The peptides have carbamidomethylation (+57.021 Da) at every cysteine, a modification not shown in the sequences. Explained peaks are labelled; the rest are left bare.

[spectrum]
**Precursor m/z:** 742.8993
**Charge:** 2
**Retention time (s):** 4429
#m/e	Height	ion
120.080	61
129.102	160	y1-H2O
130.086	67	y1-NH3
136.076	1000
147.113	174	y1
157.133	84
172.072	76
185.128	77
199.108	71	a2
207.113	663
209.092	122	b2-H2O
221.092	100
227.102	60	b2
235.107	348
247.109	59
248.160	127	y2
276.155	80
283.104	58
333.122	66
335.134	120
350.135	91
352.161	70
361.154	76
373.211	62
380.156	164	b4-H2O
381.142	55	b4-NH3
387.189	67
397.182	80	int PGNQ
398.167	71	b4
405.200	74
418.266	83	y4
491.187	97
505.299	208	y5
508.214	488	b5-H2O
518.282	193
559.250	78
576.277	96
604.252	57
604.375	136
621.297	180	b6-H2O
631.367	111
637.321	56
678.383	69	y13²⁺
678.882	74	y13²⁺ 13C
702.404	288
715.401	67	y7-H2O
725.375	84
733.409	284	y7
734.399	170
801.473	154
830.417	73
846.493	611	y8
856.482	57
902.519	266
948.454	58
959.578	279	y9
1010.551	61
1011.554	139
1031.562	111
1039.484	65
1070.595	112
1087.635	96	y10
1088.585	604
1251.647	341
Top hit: EPGNQILEVSGLTK
Match probability: 99%
Close rivals: n/a
Modifications: none
Theoretical neutral mass: 1483.7882 Da
Mass error: -2.8 ppm
Cleavages seen: 10 of 13
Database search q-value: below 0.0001
Measured neutral mass: 1483.784 Da
Residues whose order the peaks leave open: G3-N4, E8-V9, G11-L12
Likely also present: AYYGETVAILEEK, 2+, precursor 743.38. Ions: b2 235.107, y2 276.155, y3 405.200, y4 518.282, y5 631.367, y6 702.404, y7 801.473, y8 902.519, y9 1031.562, y10 1088.585, y11 1251.647

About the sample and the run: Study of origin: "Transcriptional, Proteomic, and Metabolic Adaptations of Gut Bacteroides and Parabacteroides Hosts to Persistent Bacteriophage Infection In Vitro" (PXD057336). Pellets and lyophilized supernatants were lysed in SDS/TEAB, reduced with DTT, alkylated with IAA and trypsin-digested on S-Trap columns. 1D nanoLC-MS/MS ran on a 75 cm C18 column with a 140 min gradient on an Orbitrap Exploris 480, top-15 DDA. The digestion used trypsin. The mass spectrometer used was Orbitrap Exploris 480, with HCD as the fragmentation method.